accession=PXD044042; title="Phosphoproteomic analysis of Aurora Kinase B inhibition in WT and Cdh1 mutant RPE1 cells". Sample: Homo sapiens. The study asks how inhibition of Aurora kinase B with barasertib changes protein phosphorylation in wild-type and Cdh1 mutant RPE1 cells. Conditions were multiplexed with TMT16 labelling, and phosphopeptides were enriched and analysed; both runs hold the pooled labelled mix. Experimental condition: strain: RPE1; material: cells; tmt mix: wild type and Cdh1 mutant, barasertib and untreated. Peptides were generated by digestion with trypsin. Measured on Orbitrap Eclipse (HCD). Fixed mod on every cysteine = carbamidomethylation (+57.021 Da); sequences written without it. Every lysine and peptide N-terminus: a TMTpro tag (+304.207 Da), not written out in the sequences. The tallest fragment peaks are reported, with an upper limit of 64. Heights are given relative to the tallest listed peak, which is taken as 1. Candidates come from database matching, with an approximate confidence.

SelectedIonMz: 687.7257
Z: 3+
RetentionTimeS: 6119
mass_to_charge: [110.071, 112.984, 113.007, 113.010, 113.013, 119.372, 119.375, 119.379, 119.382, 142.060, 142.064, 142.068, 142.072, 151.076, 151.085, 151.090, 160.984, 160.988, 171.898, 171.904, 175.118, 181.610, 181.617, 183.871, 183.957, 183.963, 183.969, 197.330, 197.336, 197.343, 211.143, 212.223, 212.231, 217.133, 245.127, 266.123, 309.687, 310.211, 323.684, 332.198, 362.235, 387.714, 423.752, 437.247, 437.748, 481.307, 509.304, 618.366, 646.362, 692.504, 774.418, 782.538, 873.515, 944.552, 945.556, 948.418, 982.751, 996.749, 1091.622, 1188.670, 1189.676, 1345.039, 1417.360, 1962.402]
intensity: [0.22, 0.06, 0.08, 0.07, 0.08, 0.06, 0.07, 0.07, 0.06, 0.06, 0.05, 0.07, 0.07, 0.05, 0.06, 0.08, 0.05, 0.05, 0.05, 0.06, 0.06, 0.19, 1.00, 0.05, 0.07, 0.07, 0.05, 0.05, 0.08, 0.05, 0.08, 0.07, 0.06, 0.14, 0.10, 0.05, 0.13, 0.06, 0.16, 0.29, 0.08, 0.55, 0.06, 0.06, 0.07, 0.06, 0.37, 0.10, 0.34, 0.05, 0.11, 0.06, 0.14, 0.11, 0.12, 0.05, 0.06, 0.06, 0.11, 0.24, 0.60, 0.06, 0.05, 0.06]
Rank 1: GFHQVPFAPIVFIER - 0.99
Modified residues: only the fixed ones
Monoisotopic mass: 2060.1532 Da
Bond coverage: 10 of 14
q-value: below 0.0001
Protein's organism: Homo sapiens
Matched peaks: 175.12 -> y1 +R; 332.20 -> y5++; 873.52 -> y7 +PI; 944.55 -> y8 +A; 1091.62 -> y9 +F; 362.24 -> b1 +G; 509.30 -> b2 +F; 646.36 -> b3 +H; 323.68 -> b3++; 774.42 -> b4 +Q; 387.71 -> b4++; 437.25 -> b5++ +V; 481.31 -> a2; 618.37 -> a3; 310.21 -> int. PIV; 110.07 -> Imm-H; 945.56 -> y8 iso1